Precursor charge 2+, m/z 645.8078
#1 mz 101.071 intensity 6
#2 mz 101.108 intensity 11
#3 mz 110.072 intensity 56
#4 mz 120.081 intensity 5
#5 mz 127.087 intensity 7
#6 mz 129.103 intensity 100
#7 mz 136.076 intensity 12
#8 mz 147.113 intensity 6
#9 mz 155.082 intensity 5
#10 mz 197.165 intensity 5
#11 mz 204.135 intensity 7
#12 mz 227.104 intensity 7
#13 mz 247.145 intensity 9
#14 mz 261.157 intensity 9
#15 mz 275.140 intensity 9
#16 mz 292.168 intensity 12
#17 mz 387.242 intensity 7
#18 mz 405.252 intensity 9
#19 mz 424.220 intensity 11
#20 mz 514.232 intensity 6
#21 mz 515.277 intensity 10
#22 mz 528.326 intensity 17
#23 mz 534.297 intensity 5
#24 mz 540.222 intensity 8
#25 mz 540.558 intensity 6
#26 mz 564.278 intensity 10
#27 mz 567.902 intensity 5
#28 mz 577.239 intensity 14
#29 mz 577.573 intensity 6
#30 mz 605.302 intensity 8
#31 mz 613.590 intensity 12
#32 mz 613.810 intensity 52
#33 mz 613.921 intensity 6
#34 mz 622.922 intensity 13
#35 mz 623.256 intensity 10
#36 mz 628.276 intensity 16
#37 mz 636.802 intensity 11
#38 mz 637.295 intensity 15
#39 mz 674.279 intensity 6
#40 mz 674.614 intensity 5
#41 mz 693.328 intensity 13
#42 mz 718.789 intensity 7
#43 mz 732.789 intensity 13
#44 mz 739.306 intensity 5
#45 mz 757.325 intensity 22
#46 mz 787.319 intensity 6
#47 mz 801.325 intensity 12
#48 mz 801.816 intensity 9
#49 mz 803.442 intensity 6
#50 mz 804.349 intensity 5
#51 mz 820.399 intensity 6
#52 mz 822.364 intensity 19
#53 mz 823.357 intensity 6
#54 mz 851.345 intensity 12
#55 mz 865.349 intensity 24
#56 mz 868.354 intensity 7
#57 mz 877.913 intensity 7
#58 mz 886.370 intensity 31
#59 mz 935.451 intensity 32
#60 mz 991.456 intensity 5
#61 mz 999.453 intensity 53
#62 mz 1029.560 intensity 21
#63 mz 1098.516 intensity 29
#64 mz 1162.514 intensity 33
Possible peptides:
* KYIEEGM[Oxidation]YGGK [near certain, 99%]
Mods: oxidation on M7
Calculated monoisotopic mass: 1289.5962 Da
Matched intensity: 59%
Backbone bonds with an ion: 9 of 10
Precursor neutral mass: 1289.601 Da
Order not shown by the fragments: G6-M7
Fragment assignments: 101.11 (a1), 129.10 (y1-H2O), 136.08 (immonium Y), 147.11 (y1), 204.14 (y2), 261.16 (y3), 275.14 (b2-NH3), 292.17 (b2), 387.24 (b3-H2O), 405.25 (b3), 424.22 (y4), 534.30 (b4), 564.28 (y6-CH4SO), 613.81 (precursor-CH4SO++), 628.28 (y6), 636.80 (precursor-H2O++), 637.30 (precursor-NH3++), 693.33 (y7-CH4SO), 739.31 (y7-H2O), 757.33 (y7), 822.36 (y8-CH4SO), 868.35 (y8-H2O), 886.37 (y8), 935.45 (y9-CH4SO), 999.45 (y9), 1098.52 (y10-CH4SO), 1162.51 (y10)

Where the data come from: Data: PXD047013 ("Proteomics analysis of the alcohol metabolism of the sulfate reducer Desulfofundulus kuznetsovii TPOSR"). Sample organism: Desulfofundulus sp. TPOSR. The study asks which enzymes a newly isolated thermophilic sulfate reducer uses to oxidise methanol, since its methyl transferase operon is incomplete. Cells were grown with sulfate and methanol, ethanol or lactate as electron donor, in medium with or without cobalt and vitamin B12, and whole-cell proteomes were compared by label-free quantification. Sample details: strain: TPOSR (DSM 110707); genome: GCF_011393055.1; material: cells; treatment: methanol (20 mM) as electron donor; time: mid-exponential phase. The digest was prepared with trypsin. Data were collected with HCD fragmentation on Orbitrap Exploris 480.